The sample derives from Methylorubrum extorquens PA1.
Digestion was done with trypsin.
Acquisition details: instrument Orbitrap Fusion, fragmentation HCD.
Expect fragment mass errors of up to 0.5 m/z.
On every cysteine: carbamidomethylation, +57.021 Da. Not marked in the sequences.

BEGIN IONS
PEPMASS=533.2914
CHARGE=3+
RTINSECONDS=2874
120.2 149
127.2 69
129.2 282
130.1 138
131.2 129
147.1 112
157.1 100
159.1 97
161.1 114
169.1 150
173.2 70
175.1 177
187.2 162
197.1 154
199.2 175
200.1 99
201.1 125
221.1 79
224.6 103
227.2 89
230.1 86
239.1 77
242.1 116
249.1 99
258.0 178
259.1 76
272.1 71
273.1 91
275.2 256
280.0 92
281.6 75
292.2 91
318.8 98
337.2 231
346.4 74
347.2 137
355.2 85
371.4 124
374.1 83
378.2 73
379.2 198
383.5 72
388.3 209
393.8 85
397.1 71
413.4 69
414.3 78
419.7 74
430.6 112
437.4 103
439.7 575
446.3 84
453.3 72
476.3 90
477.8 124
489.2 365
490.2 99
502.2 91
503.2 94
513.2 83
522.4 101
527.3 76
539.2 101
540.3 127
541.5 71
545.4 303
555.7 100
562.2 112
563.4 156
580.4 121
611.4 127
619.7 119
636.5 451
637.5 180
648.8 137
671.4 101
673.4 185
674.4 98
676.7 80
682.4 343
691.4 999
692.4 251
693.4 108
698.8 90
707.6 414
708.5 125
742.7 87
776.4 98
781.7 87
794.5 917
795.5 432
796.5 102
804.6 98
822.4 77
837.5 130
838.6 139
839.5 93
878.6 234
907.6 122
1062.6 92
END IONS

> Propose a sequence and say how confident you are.
#1 KYSPSQISAFTLQK	99%

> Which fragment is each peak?
147.1  y1+
275.2  y2+
388.3  y3+
489.2  y4+
636.5  y5+
707.6  y6+
794.5  y7+
907.6  y8+
292.2  b2+
379.2  b3+
476.3  b4+
563.4  b5+
691.4  b6+
346.4  b6++
804.6  b7+
446.3  b8++
545.4  b5-H2O+
673.4  b6-H2O+
120.2  imm F
490.2  y4+ iso1
637.5  y5+ iso1
674.4  b6-H2O+ iso1
692.4  b6+ iso1
708.5  y6+ iso1
795.5  y7+ iso1

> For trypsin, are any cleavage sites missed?
After K1; 1 in total.

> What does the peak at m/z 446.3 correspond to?
At m/z 446.3: b8++, corresponding to the first 8 residues (KYSPSQIS), charge 2+.

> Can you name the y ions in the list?
y1, y2, y3, y4, y5, y6, y7 and y8.

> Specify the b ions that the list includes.
b2, b3, b4, b5, b6, b7 and b8.